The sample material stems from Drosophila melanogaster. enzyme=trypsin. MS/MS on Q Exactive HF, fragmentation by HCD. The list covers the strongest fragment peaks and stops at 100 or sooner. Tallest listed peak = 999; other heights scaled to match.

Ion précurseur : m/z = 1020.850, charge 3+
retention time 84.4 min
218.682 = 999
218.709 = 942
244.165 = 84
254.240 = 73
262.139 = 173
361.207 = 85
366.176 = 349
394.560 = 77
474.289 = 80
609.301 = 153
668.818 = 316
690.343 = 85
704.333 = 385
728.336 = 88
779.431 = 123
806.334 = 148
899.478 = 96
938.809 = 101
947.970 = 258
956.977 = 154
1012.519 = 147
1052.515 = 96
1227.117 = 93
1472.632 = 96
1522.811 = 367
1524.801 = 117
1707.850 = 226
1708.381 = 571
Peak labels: 262.139 = y(2) +DK | 361.207 = y(3) +V | 474.289 = y(4) +L | 1522.811 = y(13) | 366.176 = b(3) +DLH | 609.301 = b(6) +SGV | 668.818 = b(13)(2+) | 704.333 = b(14)(2+) +A | 1052.515 = b(11)-H2O
Proposed peptides: {"DLHSGVFGGTVHEAMPDLC[+57.0215]HLLSILVDK": 0.90}
PTMs: carbamidomethylation on C19; Chemical formula: C135H214N36O41S2; Bond coverage: 8 of 27; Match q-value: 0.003; Source protein: Carnosine dipeptidase 2, isoform A (Cndp2, Q8MT58); Position in protein: 230-257; Neutral mass: 3059.528 Da; Order taken from the database: D1-H3, S4-V6, F7-E13, P16-I24, D27-K28